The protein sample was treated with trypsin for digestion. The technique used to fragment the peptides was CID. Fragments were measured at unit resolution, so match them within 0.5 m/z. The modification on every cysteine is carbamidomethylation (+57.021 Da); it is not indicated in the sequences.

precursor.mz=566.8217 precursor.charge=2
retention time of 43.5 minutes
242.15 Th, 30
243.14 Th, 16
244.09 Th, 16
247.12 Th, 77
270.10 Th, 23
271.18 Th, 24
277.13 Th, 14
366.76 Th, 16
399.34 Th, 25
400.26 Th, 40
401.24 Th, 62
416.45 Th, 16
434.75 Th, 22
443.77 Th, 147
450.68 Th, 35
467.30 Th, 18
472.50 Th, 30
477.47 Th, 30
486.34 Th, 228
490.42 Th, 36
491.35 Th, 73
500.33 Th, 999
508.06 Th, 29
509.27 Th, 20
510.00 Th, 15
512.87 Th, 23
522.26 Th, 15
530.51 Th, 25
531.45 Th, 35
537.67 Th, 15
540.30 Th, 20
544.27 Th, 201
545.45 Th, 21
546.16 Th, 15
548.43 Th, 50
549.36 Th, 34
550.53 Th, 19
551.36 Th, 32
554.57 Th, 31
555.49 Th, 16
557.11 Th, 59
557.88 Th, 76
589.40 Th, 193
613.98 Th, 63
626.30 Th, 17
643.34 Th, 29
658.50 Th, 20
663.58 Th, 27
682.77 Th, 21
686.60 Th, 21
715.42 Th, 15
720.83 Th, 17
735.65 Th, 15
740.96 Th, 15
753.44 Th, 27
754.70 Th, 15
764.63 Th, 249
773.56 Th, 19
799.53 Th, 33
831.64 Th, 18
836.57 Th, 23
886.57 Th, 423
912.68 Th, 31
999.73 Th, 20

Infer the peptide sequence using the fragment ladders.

A neutral mass of 1131.629 Da follows from the precursor at m/z 566.8217 with charge 2+.

y series, reading in from the C-terminus, initial value water plus a proton (19.018):
y2 247.12: +228.10 = possibly D + L/I, or E + V, or M + P, or N + N
y 544.27: +297.15 = possibly C(+57.02) + H
y 643.34: +99.07 = V
y 799.53: +156.19 = R
y 912.68: +113.15 = L/I
Beyond the last y ion, up to the whole peptide (MH+): 219.96 = possibly G + Y

b ions, from the N-terminus, starting at a proton (1.007):
b 490.42: +489.41 = unidentified residues
b 589.40: +98.98 = V
b 686.60: +97.20 = P
b 886.57: +199.97 = possibly A + E, or L/I + S, or T + V
b 999.73: +113.16 = L/I
MH+ less water exceeds the last b ion by 114.90, corresponding to D

That gives [gap 219.96]LRVP[gap 199.97]LD; these steps do not settle the rest. Any L could be I.

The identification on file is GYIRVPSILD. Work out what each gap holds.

219.96 Da is GY, whose residues add up to 220.085.
199.97 Da is SI, whose residues add up to 200.116.
Whole peptide: calculated 1131.629 Da, measured 1131.629.

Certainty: 99%
Marked peaks:
247.12,y2 +LD
544.27,y5 +PSI
643.34,y6 +V
799.53,y7 +R
912.68,y8 +I
490.42,b4
589.40,b5 +V
686.60,b6 +P
886.57,b8 +SI
443.77,b8(2+)
999.73,b9 +L
500.33,b9(2+)
658.50,a6
557.88,parent-18(2+)
545.45,y5 iso1